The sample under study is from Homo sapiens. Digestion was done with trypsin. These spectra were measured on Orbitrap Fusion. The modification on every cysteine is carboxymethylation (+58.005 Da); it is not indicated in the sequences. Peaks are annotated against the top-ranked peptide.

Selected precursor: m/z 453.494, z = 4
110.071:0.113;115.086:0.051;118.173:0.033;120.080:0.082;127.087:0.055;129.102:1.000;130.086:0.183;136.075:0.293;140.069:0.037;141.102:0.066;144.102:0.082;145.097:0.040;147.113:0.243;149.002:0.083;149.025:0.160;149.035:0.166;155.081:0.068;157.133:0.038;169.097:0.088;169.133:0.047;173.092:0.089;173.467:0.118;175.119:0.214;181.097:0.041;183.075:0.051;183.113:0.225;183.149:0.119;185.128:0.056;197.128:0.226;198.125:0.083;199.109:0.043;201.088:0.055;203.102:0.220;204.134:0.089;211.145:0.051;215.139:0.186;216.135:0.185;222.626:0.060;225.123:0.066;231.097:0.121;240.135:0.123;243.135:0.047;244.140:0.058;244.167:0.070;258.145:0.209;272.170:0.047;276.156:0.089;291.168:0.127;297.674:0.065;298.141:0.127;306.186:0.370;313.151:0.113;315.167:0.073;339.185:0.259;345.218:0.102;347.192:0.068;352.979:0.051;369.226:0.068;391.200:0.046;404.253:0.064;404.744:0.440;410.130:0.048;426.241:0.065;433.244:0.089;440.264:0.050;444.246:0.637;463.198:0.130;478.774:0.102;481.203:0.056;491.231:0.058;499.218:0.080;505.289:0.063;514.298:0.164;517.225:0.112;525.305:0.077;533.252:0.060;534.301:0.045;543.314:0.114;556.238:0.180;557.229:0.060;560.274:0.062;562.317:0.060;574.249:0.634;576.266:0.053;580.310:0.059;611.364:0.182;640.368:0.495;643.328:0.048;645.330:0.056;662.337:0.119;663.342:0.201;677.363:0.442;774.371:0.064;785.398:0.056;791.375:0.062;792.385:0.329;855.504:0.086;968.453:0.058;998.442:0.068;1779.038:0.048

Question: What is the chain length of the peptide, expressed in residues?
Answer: Residues: 18.

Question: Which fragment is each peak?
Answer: y1 (147.11) | y2 (276.16) | y3 (347.19) | y4 (444.25) | y4++ (222.63) | y5 (543.31) | y6 (640.37) | y8 (855.50) | y9++ (478.77) | y10++ (514.30) | b2 (258.15) | b3 (315.17) | b5 (517.23) | b6 (574.25) | b12+++ (391.20) | y1-H2O (129.10) | y1-NH3 (130.09) | y4-H2O (426.24) | y5-H2O (525.31) | y10-H2O++ (505.29) | y11-NH3++ (562.32) | b2-H2O (240.14) | b3-NH3 (298.14) | b5-H2O (499.22) | b6-H2O (556.24)

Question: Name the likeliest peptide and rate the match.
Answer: KEGSDGPLATSKPVPAEK (prob. 0.99)

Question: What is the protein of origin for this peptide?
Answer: Signal recognition particle receptor subunit alpha (SRPRA, P08240), residues 174 to 191.

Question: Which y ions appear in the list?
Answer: y1, y2, y3, y4, y5, y6, y8, y9 and y10.

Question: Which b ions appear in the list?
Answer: b2, b3, b5, b6 and b12.